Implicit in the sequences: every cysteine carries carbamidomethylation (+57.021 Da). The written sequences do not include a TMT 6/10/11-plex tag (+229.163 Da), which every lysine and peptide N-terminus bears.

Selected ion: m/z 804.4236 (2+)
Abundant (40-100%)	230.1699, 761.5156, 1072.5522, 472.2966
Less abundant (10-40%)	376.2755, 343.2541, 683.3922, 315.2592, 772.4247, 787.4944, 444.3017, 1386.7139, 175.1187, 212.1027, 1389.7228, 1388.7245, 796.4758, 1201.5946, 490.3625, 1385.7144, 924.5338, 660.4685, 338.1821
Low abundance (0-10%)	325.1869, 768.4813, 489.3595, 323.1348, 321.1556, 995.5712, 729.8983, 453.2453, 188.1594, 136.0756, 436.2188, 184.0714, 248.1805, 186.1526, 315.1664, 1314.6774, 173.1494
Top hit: LEPNLQAQM[+15.9949]YR, probability 99%
Mass error: -0.9 ppm | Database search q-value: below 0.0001 | Protein match: AP-2 complex subunit alpha-2 (Ap2a2, P17427) | Species: Mus musculus | Residues the ladder does not order: P3-N4, Q8-M9
Matched peaks:
- 175.1187: y1
- 338.1821: y2
- 343.2541: b1
- 472.2966: b2
- 683.3922: b4
- 796.4758: b5
- 924.5338: b6
- 995.5712: b7
- 321.1556: y2-NH3
- 1072.5522: y9-CH4SO
- 1201.5946: y10-CH4SO
- 315.2592: a1
- 444.3017: a2
- 768.4813: a5
- 772.4247: parent-CH4SO++
- 325.1869: int(PNL)
- 453.2453: int(PNLQ)
- 136.0756: immonium Y
- 230.1699: intact tag

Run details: The origin of the sample is Mus musculus. Proteolytic enzyme: trypsin. Instrument used: Orbitrap Eclipse. Fragmentation used: HCD.